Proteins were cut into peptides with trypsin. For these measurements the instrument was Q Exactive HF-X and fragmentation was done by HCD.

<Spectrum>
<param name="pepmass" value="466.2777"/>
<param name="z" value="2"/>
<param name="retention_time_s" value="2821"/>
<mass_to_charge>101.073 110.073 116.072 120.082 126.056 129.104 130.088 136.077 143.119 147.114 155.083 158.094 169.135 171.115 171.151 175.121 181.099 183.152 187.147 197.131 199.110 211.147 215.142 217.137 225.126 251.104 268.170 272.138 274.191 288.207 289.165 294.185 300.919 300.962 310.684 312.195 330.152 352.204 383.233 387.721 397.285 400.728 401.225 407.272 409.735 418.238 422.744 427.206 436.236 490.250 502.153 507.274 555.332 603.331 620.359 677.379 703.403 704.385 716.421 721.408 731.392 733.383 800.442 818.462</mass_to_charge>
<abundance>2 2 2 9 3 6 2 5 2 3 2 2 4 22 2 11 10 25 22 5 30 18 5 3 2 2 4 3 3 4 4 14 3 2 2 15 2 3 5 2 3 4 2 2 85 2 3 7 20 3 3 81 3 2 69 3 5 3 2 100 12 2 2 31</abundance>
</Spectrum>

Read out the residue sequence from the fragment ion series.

The precursor ion (m/z 466.2777, charge 2+) has a neutral mass of 930.541 Da.

Here is the y series, read from the C-terminus and starting from water plus a proton (19.018):
y1 175.121: +156.103 = R
y2 289.165: +114.044 = N
y3 436.236: +147.071 = F
y4 507.274: +71.038 = A
y5 620.359: +113.085 = L/I
y6 721.408: +101.049 = T
y7 818.462: +97.054 = P
The whole peptide (MH+) lies 113.09 above the last y ion, matching L/I

b-ion ladder, read starting at the N-terminus, from a single proton (1.007):
b2 211.147: +210.140 = perhaps L/I + P (order unknown)
b3 312.195: +101.048 = T

Peptide match LPTIAFNR; calc. mass 930.529 Da. Caveat: nothing in these steps tells L from I.

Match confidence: 99%
Identified fragments: y1 = 175.121; y2 = 289.165; y3 = 436.236; y4 = 507.274; y5 = 620.359; y5^2 = 310.684; y6 = 721.408; y7 = 818.462; y7^2 = 409.735; b2 = 211.147; b3 = 312.195; y1-17 = 158.094; y2-17 = 272.138; y4-17 = 490.250; y5-17 = 603.331; y6-18 = 703.403; y6-17 = 704.385; y6-18^2 = 352.204; y7-18^2 = 400.728; y7-17^2 = 401.225; b3-18 = 294.185; b4-18 = 407.272; a2 = 183.152; int PT-28 = 171.115; int PT-18 = 181.099; int TI-28 = 187.147; int TI-18 = 197.131; int PT = 199.110; int TI = 215.142; int PTIA = 383.233; Imm-F = 120.082